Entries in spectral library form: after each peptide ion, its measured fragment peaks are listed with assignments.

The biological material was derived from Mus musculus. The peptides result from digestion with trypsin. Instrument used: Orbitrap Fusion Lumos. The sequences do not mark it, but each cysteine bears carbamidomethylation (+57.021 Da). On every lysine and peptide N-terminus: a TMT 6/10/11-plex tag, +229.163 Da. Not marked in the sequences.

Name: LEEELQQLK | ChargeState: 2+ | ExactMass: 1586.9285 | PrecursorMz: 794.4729
120.081;0.037
136.076;0.062
158.093;0.019
158.136;0.020
173.150;0.052
175.119;0.050
175.157;0.025
176.160;0.054
185.092;0.021
186.153;0.048
188.160;0.084
213.087;0.018
229.167;0.030
229.187;0.021
230.171;1.000 [whole tag]
239.115;0.019
241.082;0.020 [internal EE-18]
242.150;0.027 [internal LQ]
248.181;0.025
257.125;0.029 [internal QQ]
259.093;0.022 [internal EE]
315.260;0.173 [a1]
343.255;0.217 [b1]
376.277;0.433 [y1]
388.136;0.032 [internal EEE]
444.303;0.089 [a2]
458.273;0.142
472.298;0.235 [b2]
483.209;0.020
489.361;0.192 [y2]
523.346;0.023
530.277;0.027
547.257;0.050
573.346;0.136 [a3]
599.408;0.018 [y3-18]
600.393;0.043 [y3-17]
601.341;0.245 [b3]
617.420;0.156 [y3]
686.431;0.031
702.389;0.152 [a4]
728.455;0.039 [y4-17]
730.384;0.463 [b4]
745.479;0.094 [y4]
785.961;0.043 [p-17^2]
815.472;0.061 [a5]
843.468;0.195 [b5]
858.563;0.111 [y5]
860.494;0.065
943.531;0.081 [a6]
971.526;0.267 [b6]
987.604;0.036 [y6]
988.552;0.054
1071.587;0.040 [a7]
1099.586;0.165 [b7]
1116.648;0.058 [y7]
1212.667;0.060 [b8]
1230.678;0.018
1245.689;0.054 [y8]
1358.775;0.027
1413.786;0.038
1415.800;0.022
1429.810;0.048
1430.811;0.120
1433.819;0.073
Confidence: secure, 99%

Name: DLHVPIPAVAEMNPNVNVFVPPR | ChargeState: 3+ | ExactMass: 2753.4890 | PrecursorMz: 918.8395
120.081;0.059 [imm(F)]
125.485;0.048
136.076;0.075
141.103;0.109 [internal PA-28]
169.097;0.337 [internal PA]
175.119;0.300 [y1]
177.232;0.054
183.150;0.205 [internal PI-28]
211.056;0.051
211.145;0.109 [internal PI]
212.103;0.165 [internal NP]
230.170;0.269 [whole tag]
240.171;0.119
248.181;0.172
255.145;0.076 [y2-17]
256.093;0.101
268.166;0.198 [internal PAV]
284.177;0.082
298.174;0.268 [b3^2]
300.155;0.057 [internal VAE]
311.172;0.117 [internal PNV]
313.115;0.112
339.203;0.102 [internal PAVA]
345.198;0.238 [b1]
347.709;0.297 [b4^2]
351.214;0.057 [y3-18]
352.199;0.225 [y3-17]
369.225;0.490 [y3]
376.276;0.184
396.234;0.140 [b5^2]
408.188;0.061
425.215;0.118 [internal NPNV]
430.287;0.099 [a2]
438.779;0.079
441.173;0.114
452.776;0.292 [b6^2]
458.282;0.504 [b2]
501.303;0.062 [b7^2]
536.823;0.125 [b8^2]
567.346;0.255 [a3]
576.240;0.056
594.384;0.127
595.341;1.000 [b3]
599.286;0.065 [internal PAVAEM]
615.362;0.097 [y5]
666.415;0.175 [a4]
681.832;0.048
689.090;0.053
693.407;0.072
694.409;0.794 [b4]
707.468;0.058
791.461;0.140 [b5]
828.473;0.088 [y7]
863.198;0.053
904.545;0.254 [b6]
927.542;0.113 [y8]
1007.536;0.050
1009.060;0.048
1138.637;0.343 [y10]
1175.971;0.049
1252.678;0.115 [y11]
1383.720;0.108 [y12]
1415.349;0.054
1886.036;0.074
Confidence: secure, 99%

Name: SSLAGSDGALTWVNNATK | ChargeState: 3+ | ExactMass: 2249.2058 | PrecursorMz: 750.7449
120.081;0.094
132.081;0.127
136.076;0.041
159.092;1.000 [imm(W)]
175.119;0.164
187.087;0.055
188.160;0.053
197.129;0.064 [internal LT-18]
214.119;0.042 [internal VN]
215.139;0.074 [internal LT]
229.094;0.054 [internal NN]
230.171;0.709 [whole tag]
242.077;0.041 [internal GSD-18]
248.181;0.160
258.161;0.084
260.088;0.098 [internal GSD]
260.140;0.103 [internal TW-28]
270.124;0.053 [internal TW-18]
288.135;0.086 [internal TW]
289.208;0.043 [a1]
304.162;0.055
317.110;0.071 [internal GSDG]
317.203;0.086 [b1]
323.193;0.045 [y4-17^2]
376.277;0.447 [y1]
404.235;0.137 [b2]
415.218;0.044
443.728;0.109
452.733;0.178
477.324;0.585 [y2]
488.252;0.055
489.324;0.100 [a3]
517.319;0.378 [b3]
543.371;0.046
548.362;0.319 [y3]
560.361;0.046 [a4]
588.356;0.452 [b4]
602.315;0.064
645.378;0.286 [b5]
662.405;0.216 [y4]
679.352;0.050
679.854;0.106
718.854;0.162
722.391;0.047
732.411;0.114 [b6]
759.422;0.120 [y5-17]
776.448;0.451 [y5]
787.417;0.045
847.437;0.320 [b7]
858.490;0.072 [y6-17]
875.515;0.206 [y6]
904.458;0.481 [b8]
947.500;0.269 [a9]
957.485;0.049 [b9-18]
975.495;0.709 [b9]
1060.582;0.042 [a10]
1061.592;0.071 [y7]
1088.578;0.189 [b10]
1145.609;0.062 [y8-17]
1146.611;0.066 [y8-17+i]
1162.640;0.042 [y8]
1171.615;0.251 [b11-18]
1189.627;0.121 [b11]
1279.573;0.072
Confidence: secure, 99%

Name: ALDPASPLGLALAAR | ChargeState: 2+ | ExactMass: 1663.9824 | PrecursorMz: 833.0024
120.081;0.026
158.093;0.046 [y1-17]
173.150;0.021
175.119;0.176 [y1]
176.160;0.025
183.150;0.043 [internal PL-28]
185.129;0.022 [internal LA]
186.153;0.030
188.160;0.037
211.145;0.035 [internal PL]
229.130;0.027 [y2-17]
230.171;0.449 [whole tag]
242.150;0.034 [internal GLA]
246.157;0.022 [y2]
248.181;0.054
256.130;0.049 [internal PAS]
268.166;0.113 [internal PLG]
273.213;0.195 [a1]
300.167;0.029 [y3-17]
301.208;0.353 [b1]
317.194;0.029 [y3]
353.256;0.044
355.199;0.030 [internal SPLG]
376.276;0.032
381.251;0.045 [internal PLGL]
383.719;0.026
386.297;0.070 [a2]
414.292;0.142 [b2]
424.293;0.039
430.278;0.027 [y4]
452.288;0.058 [internal PLGLA]
457.334;0.064
466.267;0.024 [internal PASPL]
472.298;0.028
501.315;0.032 [y5]
523.288;0.026 [internal PASPLG]
528.317;0.027
529.319;0.721 [b3]
539.320;0.032
565.372;0.040 [internal PLGLAL]
608.378;0.029
626.372;0.023 [b4]
636.373;0.032
669.415;0.027 [a5]
671.421;0.043 [y7]
697.410;0.068 [b5]
707.410;0.042
756.447;0.024 [a6]
766.431;0.073 [b6-18]
784.441;0.160 [b6]
864.533;0.024 [y9-17]
881.558;0.127 [y9]
968.590;0.074 [y10]
1039.627;0.025 [y11]
1051.600;0.072 [b9]
1106.667;0.034
1118.668;0.033 [y12-18]
1119.661;0.034 [y12-17]
1136.679;1.000 [y12]
1251.708;0.042 [y13]
1506.863;0.024
1507.866;0.056
1509.873;0.033
1510.874;0.040
Confidence: secure, 99%

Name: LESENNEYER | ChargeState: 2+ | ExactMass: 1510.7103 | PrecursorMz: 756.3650
136.076;0.302 [imm(Y)]
143.607;0.046
158.092;0.197 [y1-17]
167.298;0.049
173.149;0.050
175.119;0.777 [y1]
186.154;0.068
188.160;0.094
216.098;0.058
221.085;0.054
230.162;0.071
230.170;1.000 [whole tag]
233.336;0.046
248.372;0.044
265.119;0.081
266.693;0.049
269.125;0.049
287.135;0.065 [y2-17]
304.162;0.053 [y2]
312.119;0.072
315.260;0.176 [a1]
330.187;0.053
341.111;0.046
343.254;0.157 [b1]
349.533;0.049
358.135;0.056 [internal ENN]
359.213;0.073
376.276;0.150
432.188;0.057
444.302;0.123 [a2]
450.198;0.106 [y3-17]
467.226;0.212 [y3]
472.297;0.264 [b2]
483.040;0.057
520.212;0.076
559.330;0.148 [b3]
576.665;0.052
583.197;0.050
586.299;0.053
660.376;0.094 [a4]
688.372;0.216 [b4]
693.287;0.108 [y5-17]
705.397;0.053
707.430;0.052
735.047;0.064
747.858;0.059
802.414;0.197 [b5]
807.329;0.058 [y6-17]
824.354;0.143 [y6]
888.464;0.049 [a6]
916.456;0.310 [b6]
976.469;0.050
1017.507;0.096 [a7]
1028.474;0.102 [b7-17]
1040.426;0.211 [y8]
1045.500;0.165 [b7]
1169.467;0.099 [y9]
1282.556;0.143
1316.917;0.049
1336.578;0.096
1339.571;0.073
1353.588;0.145
1354.590;0.363
1357.600;0.237
Confidence: secure, 99%

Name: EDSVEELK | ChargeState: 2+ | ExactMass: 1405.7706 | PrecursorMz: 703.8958
120.081;0.435
136.076;0.078
146.093;0.058
157.097;0.085
159.077;0.070
169.061;0.115
170.081;0.060
175.119;0.221
176.160;0.069
178.302;0.087
186.088;0.199
187.072;0.251
188.160;0.083
198.076;0.138
201.087;0.086
230.170;1.000 [whole tag]
231.113;0.095
233.165;0.070
241.082;0.095
258.108;0.055
259.144;0.072
291.146;0.060
293.674;0.084
298.104;0.149
301.208;0.156
304.166;0.060
331.218;0.091 [a1]
354.215;0.061
359.214;0.125 [b1]
376.276;0.667 [y1]
402.255;0.104
430.250;0.532
459.226;0.084
474.240;0.238 [b2]
489.360;0.141 [y2]
501.324;0.105
505.319;0.106
529.319;0.448
561.272;0.160 [b3]
562.340;0.502
586.340;0.285
603.366;0.078
618.404;0.108 [y3]
632.346;0.067 [a4]
660.342;0.118 [b4]
677.368;0.292
686.403;0.144
714.399;0.436
747.445;0.081 [y4]
759.416;0.162
789.384;0.162 [b5]
815.448;0.055
824.435;0.206
843.442;0.175
900.465;0.110
918.426;0.175 [b6]
933.547;0.108 [y6]
960.499;0.061
1001.506;0.060
1002.514;0.074
1029.507;0.129
1031.510;0.107 [b7]
1248.648;0.079
1249.654;0.186
Confidence: secure, 99%